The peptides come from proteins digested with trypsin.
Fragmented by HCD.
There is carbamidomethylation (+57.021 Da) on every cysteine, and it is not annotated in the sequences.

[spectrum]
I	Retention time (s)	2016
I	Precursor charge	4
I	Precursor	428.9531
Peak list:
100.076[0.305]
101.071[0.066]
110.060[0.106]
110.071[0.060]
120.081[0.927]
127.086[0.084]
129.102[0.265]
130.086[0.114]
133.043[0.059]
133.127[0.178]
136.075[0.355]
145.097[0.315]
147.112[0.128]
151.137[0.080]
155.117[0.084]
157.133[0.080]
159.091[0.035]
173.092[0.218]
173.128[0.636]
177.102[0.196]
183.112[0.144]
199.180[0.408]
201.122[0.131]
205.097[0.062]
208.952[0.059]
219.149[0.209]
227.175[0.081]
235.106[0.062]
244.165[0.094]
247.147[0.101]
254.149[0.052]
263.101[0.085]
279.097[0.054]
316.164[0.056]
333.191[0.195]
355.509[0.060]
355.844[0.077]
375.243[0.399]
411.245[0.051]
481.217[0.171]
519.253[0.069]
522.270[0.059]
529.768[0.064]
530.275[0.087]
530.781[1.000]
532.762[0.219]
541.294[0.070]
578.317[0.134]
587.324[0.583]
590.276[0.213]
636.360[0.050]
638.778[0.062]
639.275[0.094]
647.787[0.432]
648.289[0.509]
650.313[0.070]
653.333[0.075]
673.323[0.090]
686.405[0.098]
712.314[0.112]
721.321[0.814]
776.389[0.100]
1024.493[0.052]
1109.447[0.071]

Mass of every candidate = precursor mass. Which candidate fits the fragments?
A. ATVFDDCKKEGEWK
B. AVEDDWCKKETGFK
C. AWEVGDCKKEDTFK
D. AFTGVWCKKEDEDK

Pick A, ATVFDDCKKEGEWK. Matching b and y ions: 12 for A, 1 for B, 1 for C and 1 for D.

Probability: 99%
Matched peaks:
* 120.081 = imm F
* 721.321 = y(11)^2
* 173.128 = internal TV-28
* 648.289 = y(5)
* 647.787 = y(10)^2
* 145.097 = a(2)
* 129.102 = y(1)-18
* 532.762 = y(8)^2
* 173.092 = b(2)
* 590.276 = y(9)^2
* 333.191 = y(2)
* 481.217 = y(11)^3
* 183.112 = internal TV-18
* 201.122 = internal TV
* 147.112 = y(1)
* 130.086 = y(1)-17
* 712.314 = y(11)-18^2
* 776.389 = y(6)
* 244.165 = a(3)
* 639.275 = y(10)-17^2
* 263.101 = internal FD
* 355.844 = y(8)^3 M+1
* 519.253 = y(4)
* 235.106 = internal FD-28
* 638.778 = y(10)-18^2
* 355.509 = y(8)^3
* 133.043 = imm C(cam)
* 316.164 = y(2)-17
* 254.149 = b(3)-18
* 159.091 = imm W